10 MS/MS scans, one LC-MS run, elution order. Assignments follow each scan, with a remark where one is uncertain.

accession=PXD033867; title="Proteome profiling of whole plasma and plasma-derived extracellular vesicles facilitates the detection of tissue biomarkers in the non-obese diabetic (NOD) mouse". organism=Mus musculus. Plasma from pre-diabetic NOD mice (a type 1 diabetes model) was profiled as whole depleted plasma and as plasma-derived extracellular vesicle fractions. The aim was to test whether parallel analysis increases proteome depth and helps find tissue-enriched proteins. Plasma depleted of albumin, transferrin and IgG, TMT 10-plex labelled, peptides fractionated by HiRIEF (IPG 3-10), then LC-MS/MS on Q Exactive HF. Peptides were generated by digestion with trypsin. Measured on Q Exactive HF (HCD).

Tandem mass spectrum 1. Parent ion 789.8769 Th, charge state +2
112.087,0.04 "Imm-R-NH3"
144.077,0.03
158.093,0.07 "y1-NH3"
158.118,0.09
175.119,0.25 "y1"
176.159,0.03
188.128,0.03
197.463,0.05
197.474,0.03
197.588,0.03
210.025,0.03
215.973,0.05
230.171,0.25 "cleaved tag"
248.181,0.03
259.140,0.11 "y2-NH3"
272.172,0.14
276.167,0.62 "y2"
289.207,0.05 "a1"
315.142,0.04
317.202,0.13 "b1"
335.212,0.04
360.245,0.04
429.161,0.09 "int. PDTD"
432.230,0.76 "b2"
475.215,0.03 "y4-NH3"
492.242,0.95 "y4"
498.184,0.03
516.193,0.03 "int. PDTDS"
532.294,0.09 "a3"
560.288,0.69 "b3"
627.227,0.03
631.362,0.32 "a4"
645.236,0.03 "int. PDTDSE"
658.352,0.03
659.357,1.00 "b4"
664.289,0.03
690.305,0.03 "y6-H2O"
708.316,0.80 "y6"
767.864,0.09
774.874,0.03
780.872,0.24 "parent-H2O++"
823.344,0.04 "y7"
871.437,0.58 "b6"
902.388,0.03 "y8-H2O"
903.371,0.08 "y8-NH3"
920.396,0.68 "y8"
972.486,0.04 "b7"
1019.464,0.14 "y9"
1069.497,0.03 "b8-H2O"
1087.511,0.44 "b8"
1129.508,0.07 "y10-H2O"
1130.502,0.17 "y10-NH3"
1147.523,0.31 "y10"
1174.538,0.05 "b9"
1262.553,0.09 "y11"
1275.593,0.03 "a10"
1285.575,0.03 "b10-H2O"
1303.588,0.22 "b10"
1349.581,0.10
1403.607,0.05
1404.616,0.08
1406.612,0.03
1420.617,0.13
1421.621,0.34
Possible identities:
1. [TMT6plex]-SDQVPDTDSETR - 99%

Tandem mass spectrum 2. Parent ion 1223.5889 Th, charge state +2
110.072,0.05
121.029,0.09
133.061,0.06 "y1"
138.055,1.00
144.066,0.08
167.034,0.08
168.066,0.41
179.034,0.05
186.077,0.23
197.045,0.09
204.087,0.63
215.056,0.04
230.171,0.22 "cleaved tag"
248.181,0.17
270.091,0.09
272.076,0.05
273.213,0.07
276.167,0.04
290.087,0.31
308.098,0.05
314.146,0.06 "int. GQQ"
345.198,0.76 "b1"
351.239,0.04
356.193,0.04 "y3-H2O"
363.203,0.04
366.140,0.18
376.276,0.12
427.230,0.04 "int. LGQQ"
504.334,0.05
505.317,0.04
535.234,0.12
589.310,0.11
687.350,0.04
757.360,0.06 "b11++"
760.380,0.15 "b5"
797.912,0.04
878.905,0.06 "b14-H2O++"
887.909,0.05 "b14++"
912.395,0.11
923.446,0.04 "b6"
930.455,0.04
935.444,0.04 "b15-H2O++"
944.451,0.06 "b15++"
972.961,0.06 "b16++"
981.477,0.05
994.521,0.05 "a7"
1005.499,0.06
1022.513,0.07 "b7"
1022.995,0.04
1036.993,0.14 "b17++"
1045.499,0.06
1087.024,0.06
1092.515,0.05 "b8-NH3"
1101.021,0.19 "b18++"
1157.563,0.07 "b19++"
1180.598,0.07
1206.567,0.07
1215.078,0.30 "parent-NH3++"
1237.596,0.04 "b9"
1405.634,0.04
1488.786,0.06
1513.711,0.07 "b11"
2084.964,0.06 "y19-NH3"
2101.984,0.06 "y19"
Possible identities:
1. [TMT6plex]-DSGRDYVSQFESSSLGQQLN - 99%

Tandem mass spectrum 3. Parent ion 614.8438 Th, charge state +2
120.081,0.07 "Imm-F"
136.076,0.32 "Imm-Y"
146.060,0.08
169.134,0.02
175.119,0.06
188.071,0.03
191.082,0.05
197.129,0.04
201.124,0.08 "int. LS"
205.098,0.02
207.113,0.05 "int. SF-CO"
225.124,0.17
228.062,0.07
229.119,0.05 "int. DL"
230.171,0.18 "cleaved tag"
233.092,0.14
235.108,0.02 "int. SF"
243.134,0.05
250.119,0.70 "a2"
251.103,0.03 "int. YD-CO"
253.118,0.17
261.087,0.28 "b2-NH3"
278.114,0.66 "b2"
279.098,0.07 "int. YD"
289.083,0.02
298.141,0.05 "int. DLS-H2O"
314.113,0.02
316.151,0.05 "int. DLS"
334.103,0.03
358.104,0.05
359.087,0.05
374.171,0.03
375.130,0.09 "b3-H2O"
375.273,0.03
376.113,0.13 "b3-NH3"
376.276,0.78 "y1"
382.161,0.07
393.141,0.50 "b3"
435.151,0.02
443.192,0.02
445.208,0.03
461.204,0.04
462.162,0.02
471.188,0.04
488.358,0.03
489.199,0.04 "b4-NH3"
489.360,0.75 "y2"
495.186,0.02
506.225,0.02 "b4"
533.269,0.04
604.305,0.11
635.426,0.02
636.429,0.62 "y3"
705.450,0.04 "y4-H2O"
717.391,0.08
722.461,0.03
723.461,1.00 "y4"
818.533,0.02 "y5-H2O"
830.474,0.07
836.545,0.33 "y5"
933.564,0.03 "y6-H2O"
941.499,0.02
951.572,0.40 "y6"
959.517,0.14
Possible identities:
1. NYDLSFLK[TMT6plex] - 99%

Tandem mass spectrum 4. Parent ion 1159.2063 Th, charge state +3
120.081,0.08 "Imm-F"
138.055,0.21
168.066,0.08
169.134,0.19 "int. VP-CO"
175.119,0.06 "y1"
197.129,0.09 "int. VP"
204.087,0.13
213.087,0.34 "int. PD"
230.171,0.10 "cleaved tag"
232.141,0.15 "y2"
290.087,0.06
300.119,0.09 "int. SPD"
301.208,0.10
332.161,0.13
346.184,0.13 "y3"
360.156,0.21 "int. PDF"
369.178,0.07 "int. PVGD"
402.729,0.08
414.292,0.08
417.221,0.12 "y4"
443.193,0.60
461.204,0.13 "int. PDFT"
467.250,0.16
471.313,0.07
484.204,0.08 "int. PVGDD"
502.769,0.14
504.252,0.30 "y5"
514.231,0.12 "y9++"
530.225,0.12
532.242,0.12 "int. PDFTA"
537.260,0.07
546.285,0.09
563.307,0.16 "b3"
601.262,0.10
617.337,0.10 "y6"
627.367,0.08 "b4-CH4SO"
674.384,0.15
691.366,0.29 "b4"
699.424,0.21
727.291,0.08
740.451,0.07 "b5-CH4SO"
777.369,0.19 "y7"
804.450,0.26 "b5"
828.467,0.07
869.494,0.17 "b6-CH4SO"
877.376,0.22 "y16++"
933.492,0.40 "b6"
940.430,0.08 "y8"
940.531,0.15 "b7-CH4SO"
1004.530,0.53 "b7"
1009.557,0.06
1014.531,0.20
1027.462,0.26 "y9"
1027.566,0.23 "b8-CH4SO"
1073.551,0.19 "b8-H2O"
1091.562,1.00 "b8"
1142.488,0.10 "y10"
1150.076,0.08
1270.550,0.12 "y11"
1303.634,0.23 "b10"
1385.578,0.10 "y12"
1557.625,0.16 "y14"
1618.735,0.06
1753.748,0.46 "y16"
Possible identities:
1. [TMT6plex]-M[Oxidation]SVQLEASPDFTAVPVGDDQDSYC[Carbamidomethyl]LSANGR selected as M+1 - 99%

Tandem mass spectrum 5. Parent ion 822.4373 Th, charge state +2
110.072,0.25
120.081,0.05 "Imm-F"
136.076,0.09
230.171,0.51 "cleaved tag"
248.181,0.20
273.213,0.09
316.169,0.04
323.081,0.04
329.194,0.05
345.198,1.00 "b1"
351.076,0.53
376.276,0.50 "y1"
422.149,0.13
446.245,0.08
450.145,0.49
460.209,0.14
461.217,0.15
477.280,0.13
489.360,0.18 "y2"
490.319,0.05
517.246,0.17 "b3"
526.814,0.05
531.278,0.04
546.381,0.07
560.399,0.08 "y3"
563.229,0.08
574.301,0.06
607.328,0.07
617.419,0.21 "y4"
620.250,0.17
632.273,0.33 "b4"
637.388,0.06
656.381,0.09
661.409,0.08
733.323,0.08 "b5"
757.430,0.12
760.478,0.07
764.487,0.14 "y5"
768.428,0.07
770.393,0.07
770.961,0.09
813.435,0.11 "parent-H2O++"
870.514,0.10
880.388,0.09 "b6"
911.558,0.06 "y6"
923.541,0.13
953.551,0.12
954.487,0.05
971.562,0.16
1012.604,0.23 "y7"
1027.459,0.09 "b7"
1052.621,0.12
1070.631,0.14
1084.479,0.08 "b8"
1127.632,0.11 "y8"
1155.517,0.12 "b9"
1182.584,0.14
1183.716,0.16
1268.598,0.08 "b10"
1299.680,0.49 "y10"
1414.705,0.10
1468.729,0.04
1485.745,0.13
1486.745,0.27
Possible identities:
1. [TMT6plex]-N[Deamidated]GDDTFFGALK[TMT6plex] - 99%

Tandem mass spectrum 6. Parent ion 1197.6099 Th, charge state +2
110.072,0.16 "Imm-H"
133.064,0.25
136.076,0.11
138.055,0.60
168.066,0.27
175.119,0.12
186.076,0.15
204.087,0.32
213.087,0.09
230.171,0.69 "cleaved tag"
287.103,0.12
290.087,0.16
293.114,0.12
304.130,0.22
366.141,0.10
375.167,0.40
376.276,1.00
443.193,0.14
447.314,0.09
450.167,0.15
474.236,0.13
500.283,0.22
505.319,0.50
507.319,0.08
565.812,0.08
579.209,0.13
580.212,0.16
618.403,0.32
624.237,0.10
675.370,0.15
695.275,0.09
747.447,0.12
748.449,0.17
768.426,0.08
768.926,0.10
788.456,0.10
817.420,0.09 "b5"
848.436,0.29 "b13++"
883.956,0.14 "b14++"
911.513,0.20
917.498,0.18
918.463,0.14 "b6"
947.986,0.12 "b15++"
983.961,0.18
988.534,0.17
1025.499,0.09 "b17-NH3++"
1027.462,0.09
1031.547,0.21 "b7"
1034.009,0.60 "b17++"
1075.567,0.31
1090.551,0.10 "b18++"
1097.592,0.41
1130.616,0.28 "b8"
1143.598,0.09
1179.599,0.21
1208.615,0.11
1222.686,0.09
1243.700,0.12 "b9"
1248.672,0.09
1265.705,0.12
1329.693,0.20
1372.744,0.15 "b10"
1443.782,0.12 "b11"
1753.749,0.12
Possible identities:
1. [TMT6plex]-LESEETIVLEAHDAQGDIPV - 90%

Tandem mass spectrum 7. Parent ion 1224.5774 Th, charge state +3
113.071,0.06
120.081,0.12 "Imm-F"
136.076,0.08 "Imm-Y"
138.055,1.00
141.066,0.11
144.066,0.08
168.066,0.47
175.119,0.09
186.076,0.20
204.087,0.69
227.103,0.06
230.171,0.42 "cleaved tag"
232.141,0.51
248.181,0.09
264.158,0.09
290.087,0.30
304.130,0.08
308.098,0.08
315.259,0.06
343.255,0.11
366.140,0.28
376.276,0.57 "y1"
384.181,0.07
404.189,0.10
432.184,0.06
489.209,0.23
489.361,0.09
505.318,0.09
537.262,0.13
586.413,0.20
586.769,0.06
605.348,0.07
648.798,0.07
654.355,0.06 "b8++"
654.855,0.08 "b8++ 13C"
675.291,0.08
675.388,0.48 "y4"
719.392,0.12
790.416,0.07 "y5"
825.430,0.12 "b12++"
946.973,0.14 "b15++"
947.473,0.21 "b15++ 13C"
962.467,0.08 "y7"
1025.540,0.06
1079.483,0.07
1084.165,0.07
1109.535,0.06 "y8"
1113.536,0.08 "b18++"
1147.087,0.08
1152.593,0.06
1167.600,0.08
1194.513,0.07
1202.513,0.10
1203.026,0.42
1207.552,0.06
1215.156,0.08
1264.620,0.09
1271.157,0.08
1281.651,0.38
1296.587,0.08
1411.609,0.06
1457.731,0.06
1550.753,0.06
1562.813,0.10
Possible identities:
1. [TMT6plex]-YRLTYAYFIGGDAGDAFDGYDFGDDPSDK[TMT6plex] selected as M+2 - 90%

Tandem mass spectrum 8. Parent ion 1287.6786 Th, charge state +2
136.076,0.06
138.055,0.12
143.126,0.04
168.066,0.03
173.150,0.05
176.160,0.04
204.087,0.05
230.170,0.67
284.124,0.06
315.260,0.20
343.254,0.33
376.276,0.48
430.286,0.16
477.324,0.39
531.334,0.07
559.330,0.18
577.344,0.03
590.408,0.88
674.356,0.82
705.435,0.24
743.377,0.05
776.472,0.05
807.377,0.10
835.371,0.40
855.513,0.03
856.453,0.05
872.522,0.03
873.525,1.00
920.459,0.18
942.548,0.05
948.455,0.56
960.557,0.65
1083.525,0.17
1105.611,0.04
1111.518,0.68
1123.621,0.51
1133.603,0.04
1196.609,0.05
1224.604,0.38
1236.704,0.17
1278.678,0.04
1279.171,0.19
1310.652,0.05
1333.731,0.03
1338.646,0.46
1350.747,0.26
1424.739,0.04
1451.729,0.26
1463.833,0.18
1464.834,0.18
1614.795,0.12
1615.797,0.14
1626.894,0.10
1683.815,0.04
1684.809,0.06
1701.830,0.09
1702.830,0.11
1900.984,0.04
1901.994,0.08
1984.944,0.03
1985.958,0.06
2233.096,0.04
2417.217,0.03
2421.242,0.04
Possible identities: unknown

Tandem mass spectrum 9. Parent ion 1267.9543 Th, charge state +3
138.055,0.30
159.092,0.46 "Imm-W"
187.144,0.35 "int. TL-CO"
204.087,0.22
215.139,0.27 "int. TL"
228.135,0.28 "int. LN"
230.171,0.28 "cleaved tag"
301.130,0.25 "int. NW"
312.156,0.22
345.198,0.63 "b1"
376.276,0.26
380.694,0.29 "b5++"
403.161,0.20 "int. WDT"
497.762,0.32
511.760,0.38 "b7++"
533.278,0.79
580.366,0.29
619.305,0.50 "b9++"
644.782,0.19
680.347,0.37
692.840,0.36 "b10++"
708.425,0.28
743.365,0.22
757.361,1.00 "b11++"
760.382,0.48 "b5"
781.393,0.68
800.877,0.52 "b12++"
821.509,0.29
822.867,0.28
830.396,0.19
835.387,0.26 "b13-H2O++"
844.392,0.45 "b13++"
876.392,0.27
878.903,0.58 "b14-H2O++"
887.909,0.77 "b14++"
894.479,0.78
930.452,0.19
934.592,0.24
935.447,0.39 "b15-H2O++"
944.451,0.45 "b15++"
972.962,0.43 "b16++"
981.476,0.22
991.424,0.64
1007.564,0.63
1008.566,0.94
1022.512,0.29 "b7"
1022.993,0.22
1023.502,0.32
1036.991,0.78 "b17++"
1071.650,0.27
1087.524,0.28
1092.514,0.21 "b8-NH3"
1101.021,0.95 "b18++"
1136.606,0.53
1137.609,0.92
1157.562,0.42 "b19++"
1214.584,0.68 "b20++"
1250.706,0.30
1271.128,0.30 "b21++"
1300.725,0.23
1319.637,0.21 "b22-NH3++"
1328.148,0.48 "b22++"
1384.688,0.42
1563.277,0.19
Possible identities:
1. [TMT6plex]-DSGRDYVSQFESSSLGQQLNLNLLENWDTLGS - 99%

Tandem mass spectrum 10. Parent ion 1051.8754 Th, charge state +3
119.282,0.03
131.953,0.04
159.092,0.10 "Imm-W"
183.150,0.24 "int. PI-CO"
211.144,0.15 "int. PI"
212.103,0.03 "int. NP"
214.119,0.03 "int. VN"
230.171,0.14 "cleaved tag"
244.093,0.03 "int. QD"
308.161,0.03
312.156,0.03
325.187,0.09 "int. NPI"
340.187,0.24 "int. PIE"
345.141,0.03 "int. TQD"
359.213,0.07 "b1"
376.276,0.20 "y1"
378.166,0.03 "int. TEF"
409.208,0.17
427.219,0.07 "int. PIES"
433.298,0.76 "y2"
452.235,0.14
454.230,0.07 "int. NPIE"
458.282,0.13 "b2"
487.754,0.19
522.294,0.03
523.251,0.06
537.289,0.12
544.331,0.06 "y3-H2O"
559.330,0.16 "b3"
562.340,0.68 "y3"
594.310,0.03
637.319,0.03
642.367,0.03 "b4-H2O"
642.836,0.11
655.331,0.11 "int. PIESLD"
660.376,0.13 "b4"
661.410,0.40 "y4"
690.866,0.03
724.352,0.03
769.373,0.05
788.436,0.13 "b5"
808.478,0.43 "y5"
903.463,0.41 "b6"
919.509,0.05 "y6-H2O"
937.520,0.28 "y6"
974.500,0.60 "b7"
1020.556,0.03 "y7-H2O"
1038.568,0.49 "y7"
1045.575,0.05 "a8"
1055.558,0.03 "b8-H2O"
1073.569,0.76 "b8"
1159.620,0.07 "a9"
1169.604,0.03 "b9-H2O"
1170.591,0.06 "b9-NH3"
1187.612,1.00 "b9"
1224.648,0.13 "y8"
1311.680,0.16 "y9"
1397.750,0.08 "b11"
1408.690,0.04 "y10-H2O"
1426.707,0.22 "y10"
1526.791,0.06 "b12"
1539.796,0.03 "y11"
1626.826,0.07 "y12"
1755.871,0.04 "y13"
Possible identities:
1. [TMT6plex]-EVTTQDAVNPIESLDSWTEFVEGK[TMT6plex] selected as M+1 - 99%